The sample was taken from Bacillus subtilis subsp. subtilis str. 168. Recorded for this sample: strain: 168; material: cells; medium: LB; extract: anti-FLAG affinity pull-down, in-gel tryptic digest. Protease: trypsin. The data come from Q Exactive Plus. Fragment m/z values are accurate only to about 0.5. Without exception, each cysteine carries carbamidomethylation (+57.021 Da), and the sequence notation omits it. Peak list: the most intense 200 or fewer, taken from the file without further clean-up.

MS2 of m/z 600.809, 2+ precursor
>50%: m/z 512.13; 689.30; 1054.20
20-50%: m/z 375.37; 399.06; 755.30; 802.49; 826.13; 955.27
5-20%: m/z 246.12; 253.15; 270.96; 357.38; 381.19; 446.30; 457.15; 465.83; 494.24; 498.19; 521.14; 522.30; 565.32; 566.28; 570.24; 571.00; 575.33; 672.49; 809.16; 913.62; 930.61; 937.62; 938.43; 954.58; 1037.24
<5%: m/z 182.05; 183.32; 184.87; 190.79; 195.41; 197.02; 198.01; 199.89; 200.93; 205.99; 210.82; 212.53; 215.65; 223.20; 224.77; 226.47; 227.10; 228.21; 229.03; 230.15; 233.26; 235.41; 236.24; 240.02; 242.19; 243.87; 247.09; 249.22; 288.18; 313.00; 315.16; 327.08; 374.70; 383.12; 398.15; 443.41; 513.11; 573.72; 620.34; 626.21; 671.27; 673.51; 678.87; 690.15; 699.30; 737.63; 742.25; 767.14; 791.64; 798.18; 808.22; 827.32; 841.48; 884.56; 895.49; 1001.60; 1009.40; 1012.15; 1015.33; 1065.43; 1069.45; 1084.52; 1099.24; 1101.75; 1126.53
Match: (fo)-LEQLNEAEVK
ID confidence: probable, 90%
PTMs: formylation on the N-terminus; Molecular formula: C51H85N13O20; Theoretical neutral mass: 1199.6034 Da; Neutral mass: 1199.603 Da; Residues the ladder does not order: L1-E2
Ions assigned:
689.30	y6
1054.20	b9
512.13	b4
955.27	b8
826.13	b7
375.37	y3
802.49	y7
755.30	b6
399.06	b3
930.61	y8
246.12	y2
446.30	y4
465.83	y8^2
494.24	b4-18
381.19	b3-18
575.33	y5
253.15	b2-18
270.96	b2
690.15	y6 M+1
671.27	y6-18
626.21	b5
808.22	b7-18
513.11	b4 M+1
827.32	b7 M+1